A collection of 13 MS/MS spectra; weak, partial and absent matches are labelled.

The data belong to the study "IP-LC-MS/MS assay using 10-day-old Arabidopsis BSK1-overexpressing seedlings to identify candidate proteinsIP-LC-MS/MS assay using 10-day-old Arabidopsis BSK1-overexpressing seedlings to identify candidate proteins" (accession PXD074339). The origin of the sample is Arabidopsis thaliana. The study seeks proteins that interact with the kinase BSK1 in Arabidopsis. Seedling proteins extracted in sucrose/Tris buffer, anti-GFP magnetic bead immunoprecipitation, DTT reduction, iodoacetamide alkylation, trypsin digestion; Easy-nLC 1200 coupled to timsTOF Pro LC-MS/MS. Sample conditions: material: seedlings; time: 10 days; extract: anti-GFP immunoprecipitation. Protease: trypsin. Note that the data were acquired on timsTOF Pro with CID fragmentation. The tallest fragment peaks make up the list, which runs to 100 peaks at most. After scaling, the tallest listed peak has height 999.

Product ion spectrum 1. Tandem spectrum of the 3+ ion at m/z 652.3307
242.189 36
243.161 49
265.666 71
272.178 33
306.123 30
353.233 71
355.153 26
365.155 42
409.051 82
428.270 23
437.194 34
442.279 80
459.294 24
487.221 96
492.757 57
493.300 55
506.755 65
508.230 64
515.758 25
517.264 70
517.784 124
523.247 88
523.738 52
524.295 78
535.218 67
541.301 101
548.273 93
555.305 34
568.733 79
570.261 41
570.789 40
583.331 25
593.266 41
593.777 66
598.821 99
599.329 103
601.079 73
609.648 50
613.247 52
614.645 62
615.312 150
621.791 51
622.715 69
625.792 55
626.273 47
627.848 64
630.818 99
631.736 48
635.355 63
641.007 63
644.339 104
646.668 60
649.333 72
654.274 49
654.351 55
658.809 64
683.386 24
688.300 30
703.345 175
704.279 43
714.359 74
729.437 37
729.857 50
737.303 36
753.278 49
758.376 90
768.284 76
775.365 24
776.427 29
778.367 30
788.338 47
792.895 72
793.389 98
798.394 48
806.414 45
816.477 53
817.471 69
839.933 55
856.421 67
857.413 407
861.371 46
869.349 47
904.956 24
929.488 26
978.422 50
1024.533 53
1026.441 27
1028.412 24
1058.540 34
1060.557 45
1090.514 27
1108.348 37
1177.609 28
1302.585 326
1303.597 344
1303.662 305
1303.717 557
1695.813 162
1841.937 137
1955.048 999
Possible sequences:
  LKEASETDHQSGVNPSKK (very likely, 90%)
Cleavages seen: 11 of 17
Assignments: 459.294 = y4 | 729.437 = y7 +GVN | 816.477 = y8 +S | 541.301 = y10 2+ +HQ | 598.821 = y11 2+ +D | 649.333 = y12 2+ +T | 792.895 = y15 2+ +ASE | 857.413 = y16 2+ +E | 1841.937 = y17 +K | 614.645 = y17 3+ | 242.189 = b2 +LK | 442.279 = b4 +EA | 570.261 = b10 2+ | 904.956 = b17 2+ | 1695.813 = y16-H2O | 856.421 = b8-H2O | 646.668 = precursor-NH3 3+ | 599.329 = y11 2+ M+1

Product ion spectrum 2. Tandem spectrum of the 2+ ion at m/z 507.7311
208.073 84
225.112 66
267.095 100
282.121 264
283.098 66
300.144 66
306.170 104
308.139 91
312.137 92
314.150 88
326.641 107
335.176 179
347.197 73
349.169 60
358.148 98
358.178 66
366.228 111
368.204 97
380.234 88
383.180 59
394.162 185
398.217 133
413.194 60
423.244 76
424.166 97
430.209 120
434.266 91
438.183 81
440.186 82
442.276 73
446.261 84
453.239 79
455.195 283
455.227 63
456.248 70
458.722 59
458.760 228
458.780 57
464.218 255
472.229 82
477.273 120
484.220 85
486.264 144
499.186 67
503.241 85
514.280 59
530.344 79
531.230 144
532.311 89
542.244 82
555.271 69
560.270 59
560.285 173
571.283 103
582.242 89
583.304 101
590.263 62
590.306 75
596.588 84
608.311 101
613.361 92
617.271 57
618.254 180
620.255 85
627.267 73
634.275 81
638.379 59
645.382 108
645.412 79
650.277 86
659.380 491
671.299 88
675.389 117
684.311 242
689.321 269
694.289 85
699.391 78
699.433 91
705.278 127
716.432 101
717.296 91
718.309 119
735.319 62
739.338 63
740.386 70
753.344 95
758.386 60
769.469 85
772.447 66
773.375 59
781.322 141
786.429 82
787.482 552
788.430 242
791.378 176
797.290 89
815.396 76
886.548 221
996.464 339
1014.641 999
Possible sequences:
  SHTEYYSK (very likely, 90%)
Cleavages seen: 5 of 7
Assignments: 560.270 = y4 | 689.321 = y5 +E | 464.218 = y7 2+ +HT | 455.195 = b4 | 618.254 = b5 +Y | 781.322 = b6 +Y | 671.299 = y5-H2O | 308.139 = b3-H2O | 590.263 = a5

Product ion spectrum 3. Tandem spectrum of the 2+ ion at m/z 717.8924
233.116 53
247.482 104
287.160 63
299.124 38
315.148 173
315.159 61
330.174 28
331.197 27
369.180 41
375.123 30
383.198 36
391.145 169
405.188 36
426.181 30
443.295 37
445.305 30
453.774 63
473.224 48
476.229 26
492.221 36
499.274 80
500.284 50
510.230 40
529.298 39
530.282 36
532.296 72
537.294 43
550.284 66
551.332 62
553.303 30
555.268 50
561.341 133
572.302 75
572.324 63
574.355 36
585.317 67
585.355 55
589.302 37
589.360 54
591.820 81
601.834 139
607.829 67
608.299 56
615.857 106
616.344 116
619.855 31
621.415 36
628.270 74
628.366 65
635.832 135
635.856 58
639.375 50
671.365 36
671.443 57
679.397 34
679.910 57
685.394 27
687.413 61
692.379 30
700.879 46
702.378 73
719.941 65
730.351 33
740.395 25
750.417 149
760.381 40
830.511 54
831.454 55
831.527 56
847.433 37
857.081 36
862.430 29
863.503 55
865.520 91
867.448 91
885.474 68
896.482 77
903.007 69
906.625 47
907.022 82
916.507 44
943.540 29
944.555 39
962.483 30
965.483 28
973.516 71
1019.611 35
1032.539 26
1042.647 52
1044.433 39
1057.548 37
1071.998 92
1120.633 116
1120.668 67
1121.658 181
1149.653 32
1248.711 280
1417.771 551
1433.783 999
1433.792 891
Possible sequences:
  WQTGVLAEQFKK (very likely, 90%)
Cleavages seen: 6 of 11
Assignments: 750.417 = y6 | 863.503 = y7 +L | 1019.611 = y9 +GV | 1120.633 = y10 +T | 1248.711 = y11 +Q | 315.148 = b2 +WQ | 473.224 = b4 +TG | 944.555 = y8-H2O | 615.857 = y11-H2O 2+ | 616.344 = y11-NH3 2+ | 555.268 = b5-NH3 | 867.448 = b8-H2O | 635.832 = b11-H2O 2+

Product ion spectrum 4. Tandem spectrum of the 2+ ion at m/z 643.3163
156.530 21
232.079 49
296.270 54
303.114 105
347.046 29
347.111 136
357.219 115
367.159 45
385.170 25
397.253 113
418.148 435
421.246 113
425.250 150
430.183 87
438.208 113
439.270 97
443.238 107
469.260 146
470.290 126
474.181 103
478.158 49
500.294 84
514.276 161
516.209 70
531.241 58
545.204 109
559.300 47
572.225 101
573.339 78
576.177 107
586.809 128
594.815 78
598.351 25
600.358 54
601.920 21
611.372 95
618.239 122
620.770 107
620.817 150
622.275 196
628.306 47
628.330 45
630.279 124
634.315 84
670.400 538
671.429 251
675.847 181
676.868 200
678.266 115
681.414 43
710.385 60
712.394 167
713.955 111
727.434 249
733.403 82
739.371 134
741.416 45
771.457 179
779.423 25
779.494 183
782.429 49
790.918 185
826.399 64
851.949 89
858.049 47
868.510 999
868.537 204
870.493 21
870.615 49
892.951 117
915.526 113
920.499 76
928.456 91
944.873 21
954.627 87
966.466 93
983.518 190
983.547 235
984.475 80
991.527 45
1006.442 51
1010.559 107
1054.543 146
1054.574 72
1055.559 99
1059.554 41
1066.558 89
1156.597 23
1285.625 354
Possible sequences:
  AC[Carbamidomethyl]ADPTPIIDGR (very likely, 90%)
Cleavages seen: 5 of 11
Assignments: 573.339 = y5 | 670.400 = y6 +P | 868.510 = y8 +PT | 983.518 = y9 +D | 1054.543 = y10 +A | 232.079 = b2 +AC[Carbamidomethyl] | 303.114 = b3 +A | 418.148 = b4 +D | 634.315 = precursor-H2O 2+ | 1285.625 = precursor

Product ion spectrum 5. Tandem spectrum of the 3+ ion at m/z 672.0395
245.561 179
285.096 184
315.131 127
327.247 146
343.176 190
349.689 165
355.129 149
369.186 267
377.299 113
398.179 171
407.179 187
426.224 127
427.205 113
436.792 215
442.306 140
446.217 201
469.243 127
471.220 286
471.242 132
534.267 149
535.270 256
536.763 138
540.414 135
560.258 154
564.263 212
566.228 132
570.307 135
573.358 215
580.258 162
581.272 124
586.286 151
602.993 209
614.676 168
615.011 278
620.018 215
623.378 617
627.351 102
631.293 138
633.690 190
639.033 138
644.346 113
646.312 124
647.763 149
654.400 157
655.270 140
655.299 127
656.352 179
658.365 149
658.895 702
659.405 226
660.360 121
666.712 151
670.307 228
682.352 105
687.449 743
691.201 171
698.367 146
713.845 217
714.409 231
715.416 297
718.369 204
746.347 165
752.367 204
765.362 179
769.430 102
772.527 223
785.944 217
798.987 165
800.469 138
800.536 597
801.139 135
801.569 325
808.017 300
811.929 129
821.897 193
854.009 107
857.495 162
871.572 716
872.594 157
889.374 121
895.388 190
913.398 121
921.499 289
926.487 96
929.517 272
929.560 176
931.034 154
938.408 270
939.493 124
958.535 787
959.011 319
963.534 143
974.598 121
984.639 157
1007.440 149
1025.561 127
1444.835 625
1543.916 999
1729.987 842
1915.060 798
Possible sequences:
  VGQDAVQATC[Carbamidomethyl]IAIEVLAKK (near certain, 99%)
Cleavages seen: 10 of 18
Assignments: 687.449 = y6 | 800.536 = y7 +I | 871.572 = y8 +A | 623.378 = y11 2+ +TC[Carbamidomethyl]I | 658.895 = y12 2+ +A | 1444.835 = y13 +Q | 1543.916 = y14 +V | 1729.987 = y16 +DA | 929.517 = y17 2+ +Q | 620.018 = y17 3+ | 1915.060 = y18 +G | 471.220 = b5 | 698.367 = b7 +VQ | 442.306 = y4-NH3 | 714.409 = y13-NH3 2+ | 752.367 = b8-NH3 | 315.131 = int QDA

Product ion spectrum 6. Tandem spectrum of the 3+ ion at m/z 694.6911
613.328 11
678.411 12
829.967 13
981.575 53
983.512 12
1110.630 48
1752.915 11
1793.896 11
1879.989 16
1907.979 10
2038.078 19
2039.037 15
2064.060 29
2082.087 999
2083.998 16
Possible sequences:
  VTERELEDEFRSFGVIR (very likely, 90%)
Cleavages seen: 4 of 16
Assignments: 981.575 = y8 | 613.328 = y10 2+ +DE | 1752.915 = y14 | 1907.979 = b16

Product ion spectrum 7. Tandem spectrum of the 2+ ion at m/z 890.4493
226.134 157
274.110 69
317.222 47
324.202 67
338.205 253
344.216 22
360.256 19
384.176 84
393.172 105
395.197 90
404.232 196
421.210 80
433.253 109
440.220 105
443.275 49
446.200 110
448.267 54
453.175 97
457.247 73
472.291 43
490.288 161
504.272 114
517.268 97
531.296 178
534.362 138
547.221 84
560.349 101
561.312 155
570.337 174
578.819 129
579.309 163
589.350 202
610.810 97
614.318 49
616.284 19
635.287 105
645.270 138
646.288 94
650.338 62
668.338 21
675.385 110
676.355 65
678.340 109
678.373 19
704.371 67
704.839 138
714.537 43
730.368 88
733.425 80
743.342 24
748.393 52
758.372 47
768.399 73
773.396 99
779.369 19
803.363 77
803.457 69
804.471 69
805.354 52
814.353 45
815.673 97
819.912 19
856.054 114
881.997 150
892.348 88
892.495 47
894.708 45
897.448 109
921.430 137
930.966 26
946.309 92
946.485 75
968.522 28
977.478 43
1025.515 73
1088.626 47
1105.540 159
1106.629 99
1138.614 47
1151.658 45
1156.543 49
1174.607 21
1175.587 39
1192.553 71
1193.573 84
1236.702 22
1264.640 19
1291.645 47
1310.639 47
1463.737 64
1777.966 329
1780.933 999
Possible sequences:
  EIVFVSGATEANNMAVK (very likely, 90%)
Cleavages seen: 7 of 16
Assignments: 317.222 = y3 +AVK | 448.267 = y4 +M | 676.355 = y6 +NN | 977.478 = y9 +TEA | 1105.540 = y11 +GA | 1192.553 = y12 +S | 1291.645 = y13 +V | 675.385 = b6 | 730.368 = y7-NH3 | 324.202 = b3-H2O | 570.337 = b5-H2O

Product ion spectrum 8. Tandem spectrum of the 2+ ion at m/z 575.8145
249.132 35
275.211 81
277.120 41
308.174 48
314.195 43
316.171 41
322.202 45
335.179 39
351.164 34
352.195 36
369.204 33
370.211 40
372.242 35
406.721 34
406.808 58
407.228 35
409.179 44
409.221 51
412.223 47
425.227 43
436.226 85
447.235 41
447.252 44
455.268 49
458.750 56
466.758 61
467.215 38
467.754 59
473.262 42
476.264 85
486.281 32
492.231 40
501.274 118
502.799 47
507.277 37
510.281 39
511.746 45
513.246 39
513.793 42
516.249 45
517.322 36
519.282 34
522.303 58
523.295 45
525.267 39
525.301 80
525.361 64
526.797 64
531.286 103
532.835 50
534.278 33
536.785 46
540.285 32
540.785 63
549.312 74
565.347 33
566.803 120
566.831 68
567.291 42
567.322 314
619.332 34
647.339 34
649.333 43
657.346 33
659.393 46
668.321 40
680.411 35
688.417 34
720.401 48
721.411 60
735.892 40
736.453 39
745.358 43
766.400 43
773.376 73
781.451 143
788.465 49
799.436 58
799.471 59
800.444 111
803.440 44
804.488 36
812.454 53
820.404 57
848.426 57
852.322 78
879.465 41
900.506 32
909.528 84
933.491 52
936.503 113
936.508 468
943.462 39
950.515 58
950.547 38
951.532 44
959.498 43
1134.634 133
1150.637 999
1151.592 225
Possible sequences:
  TLHGLQAPDAK (very likely, 90%)
Cleavages seen: 8 of 10; Taxon: Arabidopsis thaliana
Assignments: 501.274 = y5 | 799.436 = y8 +GLQ | 936.503 = y9 +H | 525.301 = y10 2+ +L | 352.195 = b3 +TLH | 409.221 = b4 +G | 522.303 = b5 +L | 721.411 = b7 +QA | 933.491 = b9 +PD | 412.223 = y4-H2O | 800.444 = b8-H2O | 566.803 = precursor-H2O 2+ | 567.291 = precursor-NH3 2+ | 1150.637 = precursor

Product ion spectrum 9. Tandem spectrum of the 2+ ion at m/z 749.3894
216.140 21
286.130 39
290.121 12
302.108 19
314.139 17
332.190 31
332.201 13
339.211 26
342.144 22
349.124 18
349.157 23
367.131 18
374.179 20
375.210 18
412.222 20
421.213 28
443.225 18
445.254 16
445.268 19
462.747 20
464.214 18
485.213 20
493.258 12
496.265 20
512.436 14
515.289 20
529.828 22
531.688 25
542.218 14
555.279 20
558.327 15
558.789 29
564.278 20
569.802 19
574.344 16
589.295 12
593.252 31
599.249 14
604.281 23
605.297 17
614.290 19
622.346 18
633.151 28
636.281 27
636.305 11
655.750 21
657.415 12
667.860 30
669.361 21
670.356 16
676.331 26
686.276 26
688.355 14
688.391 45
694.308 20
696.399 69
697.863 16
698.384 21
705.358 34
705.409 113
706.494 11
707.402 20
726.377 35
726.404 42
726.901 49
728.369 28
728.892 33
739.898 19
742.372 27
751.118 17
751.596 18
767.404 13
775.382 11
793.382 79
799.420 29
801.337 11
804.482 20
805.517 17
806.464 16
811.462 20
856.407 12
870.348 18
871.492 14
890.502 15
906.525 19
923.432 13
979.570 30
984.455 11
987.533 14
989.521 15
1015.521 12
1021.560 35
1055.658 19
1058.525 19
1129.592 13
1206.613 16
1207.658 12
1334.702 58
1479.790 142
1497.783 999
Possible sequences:
  YKEGDTVPLYANK (very likely, 90%)
Cleavages seen: 8 of 12
Assignments: 332.190 = y3 +ANK | 705.409 = y6 +PLY | 1206.613 = y11 | 1334.702 = y12 +K | 667.860 = y12 2+ | 421.213 = b3 +YKE | 593.252 = b5 +GD | 694.308 = b6 +T | 793.382 = b7 +V | 676.331 = b12 2+ | 688.355 = y6-NH3 | 493.258 = b9-H2O 2+

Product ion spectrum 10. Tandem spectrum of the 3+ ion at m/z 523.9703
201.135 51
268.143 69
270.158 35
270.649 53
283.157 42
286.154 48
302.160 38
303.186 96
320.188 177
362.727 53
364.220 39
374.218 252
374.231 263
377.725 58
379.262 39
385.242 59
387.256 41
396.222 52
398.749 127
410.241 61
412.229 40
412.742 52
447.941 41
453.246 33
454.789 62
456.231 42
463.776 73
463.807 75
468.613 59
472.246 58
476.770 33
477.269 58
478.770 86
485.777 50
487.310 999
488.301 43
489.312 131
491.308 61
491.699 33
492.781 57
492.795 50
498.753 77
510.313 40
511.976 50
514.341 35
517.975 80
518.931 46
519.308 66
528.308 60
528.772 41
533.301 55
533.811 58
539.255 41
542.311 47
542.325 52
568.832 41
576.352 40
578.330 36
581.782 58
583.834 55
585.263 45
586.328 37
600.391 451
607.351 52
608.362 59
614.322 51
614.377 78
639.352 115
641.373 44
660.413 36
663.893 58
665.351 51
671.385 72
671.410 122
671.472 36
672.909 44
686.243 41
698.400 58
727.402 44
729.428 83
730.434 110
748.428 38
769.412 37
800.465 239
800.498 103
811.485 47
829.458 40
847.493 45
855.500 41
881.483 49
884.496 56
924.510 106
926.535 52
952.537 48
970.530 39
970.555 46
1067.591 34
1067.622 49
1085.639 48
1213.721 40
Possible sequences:
  EVKGKDLAELIAAGR (near certain, 99%)
Cleavages seen: 9 of 14
Assignments: 374.218 = y4 | 487.310 = y5 +I | 600.391 = y6 +L | 729.428 = y7 +E | 800.465 = y8 +A | 607.351 = y12 2+ | 671.385 = y13 2+ +K | 542.325 = b5 | 970.530 = b9 | 542.311 = b10 2+ +L | 698.400 = b14 2+ | 286.154 = y3-NH3 | 396.222 = b4-H2O | 639.352 = b6-H2O | 476.770 = b9-H2O 2+ | 533.301 = b10-H2O 2+ | 514.341 = a5 | 517.975 = precursor-H2O 3+

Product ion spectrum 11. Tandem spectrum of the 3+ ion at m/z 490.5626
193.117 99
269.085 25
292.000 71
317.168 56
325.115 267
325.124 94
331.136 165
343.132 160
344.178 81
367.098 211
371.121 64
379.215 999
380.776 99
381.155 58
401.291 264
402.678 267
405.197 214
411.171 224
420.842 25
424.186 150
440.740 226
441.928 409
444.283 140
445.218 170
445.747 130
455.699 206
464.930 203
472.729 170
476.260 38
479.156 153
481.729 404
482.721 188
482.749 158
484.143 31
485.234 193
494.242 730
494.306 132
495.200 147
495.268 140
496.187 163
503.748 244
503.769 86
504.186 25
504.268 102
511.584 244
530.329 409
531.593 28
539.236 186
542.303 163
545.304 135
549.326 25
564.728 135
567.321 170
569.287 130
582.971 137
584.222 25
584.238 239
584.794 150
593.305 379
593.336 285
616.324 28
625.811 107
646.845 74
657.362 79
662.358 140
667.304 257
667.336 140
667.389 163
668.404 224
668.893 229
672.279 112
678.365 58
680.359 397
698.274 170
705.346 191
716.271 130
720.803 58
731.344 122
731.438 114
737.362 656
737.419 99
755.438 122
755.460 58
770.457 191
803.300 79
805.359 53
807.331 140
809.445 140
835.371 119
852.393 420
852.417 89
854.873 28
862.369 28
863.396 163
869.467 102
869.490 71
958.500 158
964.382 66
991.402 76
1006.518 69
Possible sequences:
  GYDQHDSHELLR (very likely, 90%)
Cleavages seen: 6 of 11
Assignments: 401.291 = y3 +LLR | 530.329 = y4 +E | 667.389 = y5 +H | 869.467 = y7 +DS | 1006.518 = y8 +H | 503.748 = y8 2+ | 716.271 = b6 | 803.300 = b7 +S | 852.417 = y7-NH3 | 584.222 = b5-NH3

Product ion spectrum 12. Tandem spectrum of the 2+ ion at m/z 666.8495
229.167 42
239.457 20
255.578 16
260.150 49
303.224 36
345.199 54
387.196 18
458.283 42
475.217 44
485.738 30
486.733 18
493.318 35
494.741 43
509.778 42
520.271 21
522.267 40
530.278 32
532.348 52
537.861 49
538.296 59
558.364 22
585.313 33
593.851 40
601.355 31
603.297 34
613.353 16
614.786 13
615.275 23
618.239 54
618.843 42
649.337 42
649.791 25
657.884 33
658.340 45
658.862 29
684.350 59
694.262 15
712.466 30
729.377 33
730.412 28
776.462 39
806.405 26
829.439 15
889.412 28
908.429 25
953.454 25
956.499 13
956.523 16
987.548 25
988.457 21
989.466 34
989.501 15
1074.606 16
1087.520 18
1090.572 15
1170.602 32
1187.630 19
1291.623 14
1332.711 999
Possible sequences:
  MQSGAKGDNVVVK (very likely, 90%)
Cleavages seen: 4 of 12
Assignments: 558.364 = y5 | 730.412 = y7 +GD | 603.297 = b6 | 988.457 = b10 | 1087.520 = b11 +V | 658.340 = precursor-NH3 2+

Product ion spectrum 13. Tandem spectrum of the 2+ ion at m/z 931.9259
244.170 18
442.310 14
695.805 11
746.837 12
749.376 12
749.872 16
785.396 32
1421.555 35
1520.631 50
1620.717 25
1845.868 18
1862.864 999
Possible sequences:
  YMAC[Carbamidomethyl]C[Carbamidomethyl]LMYRGDVVPK (toss-up, 60%)
  none of these (toss-up, 40%)
Assignments: 244.170 = y2 +PK | 442.310 = y4 +VV | 1421.555 = b11 | 1520.631 = b12 +V